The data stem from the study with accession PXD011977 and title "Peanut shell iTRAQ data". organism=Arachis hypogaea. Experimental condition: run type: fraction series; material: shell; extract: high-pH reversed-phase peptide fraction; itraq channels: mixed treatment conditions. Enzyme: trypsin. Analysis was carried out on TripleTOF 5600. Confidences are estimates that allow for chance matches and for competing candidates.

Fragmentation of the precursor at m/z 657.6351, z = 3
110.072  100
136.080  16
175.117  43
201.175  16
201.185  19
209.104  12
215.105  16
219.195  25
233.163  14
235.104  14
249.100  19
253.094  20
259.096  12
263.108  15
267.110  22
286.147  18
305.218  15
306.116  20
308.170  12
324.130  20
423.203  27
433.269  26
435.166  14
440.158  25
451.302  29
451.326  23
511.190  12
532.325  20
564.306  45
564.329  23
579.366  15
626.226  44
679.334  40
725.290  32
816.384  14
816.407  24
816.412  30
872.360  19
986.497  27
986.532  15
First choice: (ac)-MEHADVFLGLHDFLER
Est. probability: 99%
Chemical formula: C89H131N23O26S | Calculated mass: 1969.9356 Da | Mass error: -26.4 ppm | Share of listed intensity explained: 50% | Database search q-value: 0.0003 | Precursor neutral mass: 1969.883 Da | Stretches of unproven order: M1-H3, G9-L10, F13-E15
Labelled peaks:
175.117,y1 +R
564.306,y4 +FLE
679.334,y5 +D
816.407,y6 +H
986.497,y8 +GL
440.158,b3 +(ac)-MEH
511.190,b4 +A
626.226,b5 +D
725.290,b6 +V
872.360,b7 +F
286.147,y2-18
209.104,int(HA)
308.170,int(GLH)
324.130,int(HAD)
110.072,imm. H